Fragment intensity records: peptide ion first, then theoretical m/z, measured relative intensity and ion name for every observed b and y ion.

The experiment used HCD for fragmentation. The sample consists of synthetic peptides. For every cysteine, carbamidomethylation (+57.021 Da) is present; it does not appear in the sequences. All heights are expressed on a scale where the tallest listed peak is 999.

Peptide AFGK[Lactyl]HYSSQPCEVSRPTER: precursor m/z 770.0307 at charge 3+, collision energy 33
175.1190 [999] = y1+
219.1128 [393] = b2+
276.1343 [90] = b3+
405.2092 [280] = y3+
422.7354 [249] = y7++
476.2504 [332] = b4+
502.2620 [348] = y4+
613.3093 [523] = b5+
776.3726 [463] = b6+
863.4046 [134] = b7+
1045.4896 [179] = y17++
1078.4952 [313] = b9+

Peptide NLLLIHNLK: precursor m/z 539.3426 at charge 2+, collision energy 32
147.1128 [328] = y1+
228.1343 [999] = b2+
260.1969 [100] = y2+
312.6950 [43] = y5++
341.2183 [658] = b3+
369.2371 [71] = y6++
374.2398 [230] = y3+
425.7791 [183] = y7++
454.3024 [53] = b4+
482.3211 [49] = y8++
511.2987 [397] = y4+
567.3865 [52] = b5+
624.3828 [628] = y5+
704.4454 [113] = b6+
737.4669 [843] = y6+
818.4883 [58] = b7+
850.5509 [714] = y7+
931.5724 [20] = b8+

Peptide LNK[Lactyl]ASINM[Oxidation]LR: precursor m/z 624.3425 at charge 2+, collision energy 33
175.1190 [185] = y1+
228.1343 [199] = b2+
288.2030 [55] = y2+
428.2504 [605] = b3+
435.2384 [47] = y3+
499.2875 [53] = b4+
510.7790 [96] = y8++
549.2814 [292] = y4+
567.8004 [25] = y9++
662.3654 [193] = y5+
749.3975 [999] = y6+
820.4346 [943] = y7+
1020.5507 [322] = y8+
1134.5936 [62] = y9+

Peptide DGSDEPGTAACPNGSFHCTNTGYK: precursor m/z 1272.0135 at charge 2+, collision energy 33
173.0557 [104] = b2+
260.0877 [119] = b3+
367.1976 [225] = y3+
375.1147 [182] = b4+
468.2453 [148] = y4+
504.1573 [113] = b5+
582.2882 [250] = y5+
683.3359 [280] = y6+
759.2792 [133] = b8+
830.3163 [119] = b9+
843.3665 [300] = y7+
980.4254 [380] = y8+
1020.4385 [415] = y19++
1271.5474 [161] = y11+
1482.6431 [999] = y13+
1642.6737 [204] = y14+
1713.7108 [147] = y15+

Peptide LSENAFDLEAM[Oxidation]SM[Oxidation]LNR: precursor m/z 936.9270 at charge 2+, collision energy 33
175.1190 [999] = y1+
201.1234 [322] = b2+
289.1619 [283] = y2+
330.1660 [91] = b3+
402.2459 [193] = y3+
444.2089 [158] = b4+
515.2460 [477] = b5+
549.2814 [103] = y4+
636.3134 [413] = y5+
662.3144 [90] = b6+
777.3414 [83] = b7+
783.3488 [279] = y6+
854.3859 [588] = y7+
983.4285 [586] = y8+
1096.5126 [321] = y9+
1211.5394 [758] = y10+
1358.6079 [533] = y11+
1429.6450 [186] = y12+
1543.6880 [62] = y13+

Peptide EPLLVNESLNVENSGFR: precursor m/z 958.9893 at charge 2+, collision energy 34
175.1190 [278] = y1+
227.1026 [64] = b2+
340.1867 [163] = b3+
379.2088 [38] = y3+
453.2708 [191] = b4+
466.2408 [69] = y4+
580.2838 [222] = y5+
709.3264 [204] = y6+
808.3948 [131] = y7+
922.4377 [196] = y8+
1035.5217 [226] = y9+
1122.5538 [555] = y10+
1251.5964 [291] = y11+
1365.6393 [999] = y12+
1451.7377 [185] = b13+
1464.7078 [509] = y13+
1577.7919 [183] = y14+
1690.8759 [56] = y15+

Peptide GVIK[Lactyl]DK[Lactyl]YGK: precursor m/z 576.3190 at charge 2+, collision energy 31
147.1128 [252] = y1+
157.0972 [523] = b2+
204.1343 [276] = y2+
270.1812 [130] = b3+
284.1605 [26] = y4++
367.1976 [220] = y3+
441.7320 [175] = y6++
470.2973 [15] = b4+
498.2740 [495] = y7++
547.8082 [15] = y8++
567.3137 [310] = y4+
585.3243 [29] = b5+
682.3406 [762] = y5+
785.4404 [4] = b6+
882.4567 [999] = y6+
948.5037 [15] = b7+
995.5408 [579] = y7+
1005.5251 [8] = b8+

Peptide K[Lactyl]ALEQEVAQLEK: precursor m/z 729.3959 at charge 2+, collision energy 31
147.1128 [999] = y1+
272.1605 [711] = b2+
276.1554 [144] = y2+
385.2445 [740] = b3+
386.1978 [92] = b6++
514.2871 [343] = b4+
517.2980 [89] = y4+
588.3351 [232] = y5+
642.3457 [46] = b5+
687.4036 [216] = y6+
771.3883 [47] = b6+
816.4462 [153] = y7+
941.4938 [34] = b8+
944.5048 [210] = y8+
1069.5524 [50] = b9+
1073.5474 [221] = y9+
1186.6313 [369] = y10+
1257.6685 [146] = y11+